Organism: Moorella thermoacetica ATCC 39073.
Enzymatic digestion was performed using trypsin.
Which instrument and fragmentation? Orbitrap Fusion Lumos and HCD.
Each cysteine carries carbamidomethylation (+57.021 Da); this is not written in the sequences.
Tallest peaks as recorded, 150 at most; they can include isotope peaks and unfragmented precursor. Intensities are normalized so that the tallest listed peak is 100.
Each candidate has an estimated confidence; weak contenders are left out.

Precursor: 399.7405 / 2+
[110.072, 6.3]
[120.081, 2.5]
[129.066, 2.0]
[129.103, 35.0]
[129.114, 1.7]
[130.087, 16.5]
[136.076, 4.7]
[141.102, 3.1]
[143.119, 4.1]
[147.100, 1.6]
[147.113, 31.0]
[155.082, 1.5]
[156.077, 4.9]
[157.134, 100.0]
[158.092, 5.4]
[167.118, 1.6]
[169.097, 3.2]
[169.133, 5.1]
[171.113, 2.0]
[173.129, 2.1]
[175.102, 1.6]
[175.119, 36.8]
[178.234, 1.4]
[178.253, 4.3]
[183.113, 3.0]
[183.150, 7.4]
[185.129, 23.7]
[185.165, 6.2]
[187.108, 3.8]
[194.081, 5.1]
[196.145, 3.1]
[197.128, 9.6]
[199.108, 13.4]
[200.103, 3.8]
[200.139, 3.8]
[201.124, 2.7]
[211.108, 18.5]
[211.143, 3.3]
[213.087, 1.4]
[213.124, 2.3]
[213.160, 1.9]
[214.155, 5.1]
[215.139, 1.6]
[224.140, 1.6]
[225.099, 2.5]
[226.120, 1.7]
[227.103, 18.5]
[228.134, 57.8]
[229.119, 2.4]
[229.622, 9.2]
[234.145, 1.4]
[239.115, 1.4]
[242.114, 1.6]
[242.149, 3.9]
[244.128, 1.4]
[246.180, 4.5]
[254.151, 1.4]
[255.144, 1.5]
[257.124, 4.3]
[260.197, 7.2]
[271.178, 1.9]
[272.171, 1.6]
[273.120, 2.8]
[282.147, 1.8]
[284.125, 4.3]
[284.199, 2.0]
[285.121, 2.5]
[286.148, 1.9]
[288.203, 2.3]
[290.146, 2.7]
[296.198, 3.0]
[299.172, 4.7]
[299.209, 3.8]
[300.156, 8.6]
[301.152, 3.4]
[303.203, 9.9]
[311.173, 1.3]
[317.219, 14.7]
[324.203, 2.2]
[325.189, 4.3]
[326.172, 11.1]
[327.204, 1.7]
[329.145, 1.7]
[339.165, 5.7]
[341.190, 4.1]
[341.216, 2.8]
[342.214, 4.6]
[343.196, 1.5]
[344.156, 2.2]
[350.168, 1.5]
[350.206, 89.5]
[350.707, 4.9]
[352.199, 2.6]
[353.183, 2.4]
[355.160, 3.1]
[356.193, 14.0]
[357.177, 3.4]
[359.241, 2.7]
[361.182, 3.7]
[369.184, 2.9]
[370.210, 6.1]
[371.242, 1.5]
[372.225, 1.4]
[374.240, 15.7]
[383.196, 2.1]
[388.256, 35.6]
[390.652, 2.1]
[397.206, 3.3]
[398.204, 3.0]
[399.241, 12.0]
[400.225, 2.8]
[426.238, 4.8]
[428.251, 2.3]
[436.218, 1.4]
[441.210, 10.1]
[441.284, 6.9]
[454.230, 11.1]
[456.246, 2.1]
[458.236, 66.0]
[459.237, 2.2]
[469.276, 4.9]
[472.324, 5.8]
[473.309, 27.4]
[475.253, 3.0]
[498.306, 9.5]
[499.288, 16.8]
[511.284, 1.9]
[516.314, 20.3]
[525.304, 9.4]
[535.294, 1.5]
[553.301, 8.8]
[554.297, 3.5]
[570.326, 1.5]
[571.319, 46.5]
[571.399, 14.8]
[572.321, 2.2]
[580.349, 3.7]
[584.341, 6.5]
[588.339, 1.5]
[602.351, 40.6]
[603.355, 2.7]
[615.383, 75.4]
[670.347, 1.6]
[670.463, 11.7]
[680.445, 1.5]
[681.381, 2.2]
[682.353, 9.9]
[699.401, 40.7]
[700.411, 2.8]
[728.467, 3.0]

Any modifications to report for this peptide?
Modifications to report: none.

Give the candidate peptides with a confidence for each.
VPEVAGVK
Chance of being right: 0.99

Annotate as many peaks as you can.
129.10	y1-H2O
130.09	y1-NH3
147.11	y1
169.13	a2
197.13	b2
228.13	internal VAG
246.18	y2
282.15	internal EVA-H2O
300.16	internal EVA
303.20	y3
326.17	b3
327.20	internal VAGV
350.21	y7++
350.71	y7++ isotope
357.18	internal EVAG
374.24	y4
397.21	internal PEVA
454.23	internal PEVAG
473.31	y5
525.30	a6
553.30	b6
584.34	y6-H2O
602.35	y6
603.36	y6 isotope
699.40	y7
Probable second peptide in the scan: AIVQAGIK, 2+, precursor 400.26. Ions: b2 185.13, y2 260.20, b3 284.20, y3 317.22, y4 388.26, y5 516.31, y6 615.38, y7 728.47